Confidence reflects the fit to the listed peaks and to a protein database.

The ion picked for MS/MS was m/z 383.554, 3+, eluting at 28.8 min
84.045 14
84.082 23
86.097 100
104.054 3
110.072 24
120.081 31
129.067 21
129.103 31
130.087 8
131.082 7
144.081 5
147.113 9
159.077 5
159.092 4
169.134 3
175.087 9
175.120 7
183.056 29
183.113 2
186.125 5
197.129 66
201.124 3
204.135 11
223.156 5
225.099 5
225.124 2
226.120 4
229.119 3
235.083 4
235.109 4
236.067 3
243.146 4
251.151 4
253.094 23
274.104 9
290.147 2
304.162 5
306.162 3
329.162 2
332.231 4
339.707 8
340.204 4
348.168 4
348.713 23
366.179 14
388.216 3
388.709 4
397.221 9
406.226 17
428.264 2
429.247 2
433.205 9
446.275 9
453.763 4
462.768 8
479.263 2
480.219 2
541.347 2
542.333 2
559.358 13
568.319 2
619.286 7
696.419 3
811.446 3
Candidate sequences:
* [Gln->pyro-Glu]-QIIDHINKGK	99%
PTMs: cyclisation to pyroglutamate on the N-terminus
Formula: C51H85N15O15
Explained intensity: 69%
Protein's organism: Kuenenia stuttgartiensis
Annotated peaks:
m/z 84.045: a1
m/z 84.082: imm K-NH3
m/z 86.097: imm L/I
m/z 110.072: imm H
m/z 129.103: y1-H2O
m/z 130.087: y1-NH3
m/z 147.113: y1
m/z 186.125: y2-H2O
m/z 197.129: a2
m/z 201.124: int ID-CO
m/z 204.135: y2
m/z 223.156: int HI-CO
m/z 225.099: int DH-CO
m/z 225.124: b2
m/z 229.119: int ID
m/z 243.146: int NK
m/z 251.151: int HI
m/z 253.094: int DH
m/z 332.231: y3
m/z 348.713: y6++
m/z 366.179: int IDH
m/z 397.221: y7-H2O++
m/z 406.226: y7++
m/z 428.264: y4-H2O
m/z 429.247: y4-NH3
m/z 446.275: y4
m/z 453.763: y8-H2O++
m/z 462.768: y8++
m/z 479.263: int IIDH
m/z 480.219: int DHIN
m/z 542.333: y5-NH3
m/z 559.358: y5
m/z 696.419: y6
m/z 811.446: y7

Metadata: Species in the dataset: Candidatus Kuenenia stuttgartensis and Candidatus Brocadia sapporoensis. The sample: material: enrichment culture biomass. The protease here was trypsin. Instrument used: Q Exactive. Fragmentation used: HCD.